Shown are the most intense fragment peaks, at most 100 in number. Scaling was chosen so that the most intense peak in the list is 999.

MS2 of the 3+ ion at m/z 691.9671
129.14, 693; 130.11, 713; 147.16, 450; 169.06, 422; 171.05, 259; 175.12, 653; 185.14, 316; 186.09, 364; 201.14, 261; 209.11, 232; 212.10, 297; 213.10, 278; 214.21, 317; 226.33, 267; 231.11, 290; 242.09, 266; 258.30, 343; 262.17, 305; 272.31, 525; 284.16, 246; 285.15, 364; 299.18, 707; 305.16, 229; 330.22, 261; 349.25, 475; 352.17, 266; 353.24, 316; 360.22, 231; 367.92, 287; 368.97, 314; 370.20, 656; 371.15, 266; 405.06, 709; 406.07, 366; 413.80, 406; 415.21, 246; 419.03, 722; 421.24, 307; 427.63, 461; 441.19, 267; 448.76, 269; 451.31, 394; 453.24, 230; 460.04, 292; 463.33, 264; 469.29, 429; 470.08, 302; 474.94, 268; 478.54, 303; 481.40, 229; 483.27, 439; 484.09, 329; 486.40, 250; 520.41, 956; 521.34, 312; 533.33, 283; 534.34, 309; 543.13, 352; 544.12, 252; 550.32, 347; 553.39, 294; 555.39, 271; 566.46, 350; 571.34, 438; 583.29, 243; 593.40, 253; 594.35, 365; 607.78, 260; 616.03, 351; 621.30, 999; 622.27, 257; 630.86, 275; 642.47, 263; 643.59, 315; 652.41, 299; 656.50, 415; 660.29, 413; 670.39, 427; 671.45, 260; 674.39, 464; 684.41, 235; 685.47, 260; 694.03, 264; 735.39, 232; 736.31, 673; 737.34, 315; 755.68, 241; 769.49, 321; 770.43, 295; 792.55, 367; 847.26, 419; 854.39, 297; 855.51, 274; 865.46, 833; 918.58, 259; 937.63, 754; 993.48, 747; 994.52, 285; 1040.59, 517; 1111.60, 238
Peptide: KLEEALS[Phospho]TEGAEDTGNSDK (70%) / KLEEALST[Phospho]EGAEDTGNSDK (25%)
Protein's organism: Mus musculus
Neutral mass: 2072.879 Da
Fragment matches (best match):
y1-H2O 129.14
y1 147.16
a2 214.21
y2 262.17
y3 349.25
y4 463.33
y5 520.41
y5 iso1 521.34
b5 571.34
y6 621.30
y6 iso1 622.27
b6 684.41
y7 736.31
y7 iso1 737.34
b16-H2O 2+ or b8-H3PO4 854.39
y8 865.46
y10 993.48
y10 iso1 994.52
b10-H3PO4 1040.59
b11-H3PO4 1111.60

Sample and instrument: Sample species: Mus musculus. The spectra were recorded on Orbitrap Fusion Lumos. MS2 resolution: low (0.5 m/z tolerance).